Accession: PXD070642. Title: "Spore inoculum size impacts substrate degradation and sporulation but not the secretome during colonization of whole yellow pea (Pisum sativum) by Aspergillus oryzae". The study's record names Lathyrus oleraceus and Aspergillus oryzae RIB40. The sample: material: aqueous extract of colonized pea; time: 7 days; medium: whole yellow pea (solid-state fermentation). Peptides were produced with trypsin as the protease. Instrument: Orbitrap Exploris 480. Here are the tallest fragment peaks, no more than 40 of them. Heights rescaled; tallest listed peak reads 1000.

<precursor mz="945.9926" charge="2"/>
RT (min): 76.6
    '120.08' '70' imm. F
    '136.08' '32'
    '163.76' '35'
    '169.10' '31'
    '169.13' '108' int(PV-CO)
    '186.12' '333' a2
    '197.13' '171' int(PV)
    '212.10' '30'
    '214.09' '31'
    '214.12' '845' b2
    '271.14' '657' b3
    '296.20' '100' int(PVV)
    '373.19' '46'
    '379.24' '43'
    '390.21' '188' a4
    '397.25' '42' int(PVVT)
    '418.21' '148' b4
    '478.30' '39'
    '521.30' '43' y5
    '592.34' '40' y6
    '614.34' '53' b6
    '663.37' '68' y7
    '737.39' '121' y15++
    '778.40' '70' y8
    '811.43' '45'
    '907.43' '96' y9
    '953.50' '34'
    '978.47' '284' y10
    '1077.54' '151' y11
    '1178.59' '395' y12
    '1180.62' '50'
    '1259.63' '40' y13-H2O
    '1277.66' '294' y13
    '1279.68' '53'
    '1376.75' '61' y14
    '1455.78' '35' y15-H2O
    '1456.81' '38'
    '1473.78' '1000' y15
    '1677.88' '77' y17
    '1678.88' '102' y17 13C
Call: NVGFPVVTVAEDAASSSIK
Conf.: very strong, 99%
Alternatives: nothing close
Elemental formula: C83H135N21O29; Calculated monoisotopic mass: 1889.9735 Da; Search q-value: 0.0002; Protein's organism: Aspergillus oryzae; Neutral mass: 1889.971 Da; Order not fixed by the main ion series: N1-V2, S15-K19